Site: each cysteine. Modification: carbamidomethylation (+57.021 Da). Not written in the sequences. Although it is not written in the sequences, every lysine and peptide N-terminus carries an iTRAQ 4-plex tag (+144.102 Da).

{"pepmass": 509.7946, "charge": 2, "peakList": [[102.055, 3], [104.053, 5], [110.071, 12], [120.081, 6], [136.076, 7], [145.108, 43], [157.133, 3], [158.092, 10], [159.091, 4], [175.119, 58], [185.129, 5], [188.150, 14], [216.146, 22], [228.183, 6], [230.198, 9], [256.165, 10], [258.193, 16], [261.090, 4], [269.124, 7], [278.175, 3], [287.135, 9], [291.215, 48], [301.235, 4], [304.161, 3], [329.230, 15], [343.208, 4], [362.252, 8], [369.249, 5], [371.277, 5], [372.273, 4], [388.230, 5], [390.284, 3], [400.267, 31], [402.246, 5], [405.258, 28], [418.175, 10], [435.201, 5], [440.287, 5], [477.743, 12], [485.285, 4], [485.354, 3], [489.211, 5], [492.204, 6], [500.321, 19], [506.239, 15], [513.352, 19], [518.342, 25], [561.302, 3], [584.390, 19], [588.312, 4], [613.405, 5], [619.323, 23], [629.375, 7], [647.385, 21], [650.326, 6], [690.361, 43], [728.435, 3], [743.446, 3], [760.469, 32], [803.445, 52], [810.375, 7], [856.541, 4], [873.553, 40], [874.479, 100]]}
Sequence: ALALAMER (99%)
Elemental formula: C41[13C]3H79N12[15N]O12S; Calculated monoisotopic mass: 1017.5763 Da; Bonds covered: 7 of 7; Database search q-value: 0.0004; Observed mass: 1017.575 Da
Assigned peaks:
mz,ion
102.06,immonium E
104.05,immonium M
145.11,intact tag
158.09,y1-NH3
175.12,y1
188.15,a1
216.15,b1
256.17,ALA internal
287.14,y2-NH3
301.24,a2
304.16,y2
329.23,b2
369.25,LALA internal
372.27,a3
400.27,b3
418.18,y3-NH3
435.20,y3
485.35,a4
489.21,y4-NH3
506.24,y4
513.35,b4
584.39,b5
619.32,y5
690.36,y6
803.45,y7

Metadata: This sample is of Mus musculus origin. Sample conditions: material: sperm; itraq mix: Cmtm4 knockout and wild type. Cleavage enzyme: trypsin. The experiment used Q Exactive as its mass spectrometer.